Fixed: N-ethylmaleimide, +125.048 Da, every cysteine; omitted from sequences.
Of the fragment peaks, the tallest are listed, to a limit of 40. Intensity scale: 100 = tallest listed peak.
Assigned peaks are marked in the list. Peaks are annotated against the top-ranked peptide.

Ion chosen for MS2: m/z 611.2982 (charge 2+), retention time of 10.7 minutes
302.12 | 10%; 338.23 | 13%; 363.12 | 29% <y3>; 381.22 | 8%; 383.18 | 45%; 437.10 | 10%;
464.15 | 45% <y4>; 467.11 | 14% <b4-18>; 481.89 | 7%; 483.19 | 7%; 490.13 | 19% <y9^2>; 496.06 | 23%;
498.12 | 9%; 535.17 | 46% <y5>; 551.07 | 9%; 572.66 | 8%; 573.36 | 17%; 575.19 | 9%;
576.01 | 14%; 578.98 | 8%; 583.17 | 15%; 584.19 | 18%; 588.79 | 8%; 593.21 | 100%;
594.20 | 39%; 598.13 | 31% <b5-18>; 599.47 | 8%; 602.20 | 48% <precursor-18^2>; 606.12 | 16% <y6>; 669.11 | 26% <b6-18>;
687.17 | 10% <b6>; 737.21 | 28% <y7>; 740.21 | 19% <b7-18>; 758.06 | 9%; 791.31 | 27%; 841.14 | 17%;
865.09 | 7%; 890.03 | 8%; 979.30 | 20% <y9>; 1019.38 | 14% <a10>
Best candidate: EINQMAATSTR - 99%
PTMs: none
Mass error: -0.1 ppm
Matched intensity: 45%
Bond coverage: 6 of 10
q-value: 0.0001
Observed mass: 1220.582 Da

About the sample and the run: The peptides result from digestion with trypsin. Instrument: Orbitrap Fusion Lumos (fragmentation by CID). Fragments were measured at unit resolution, so match them within 0.5 m/z.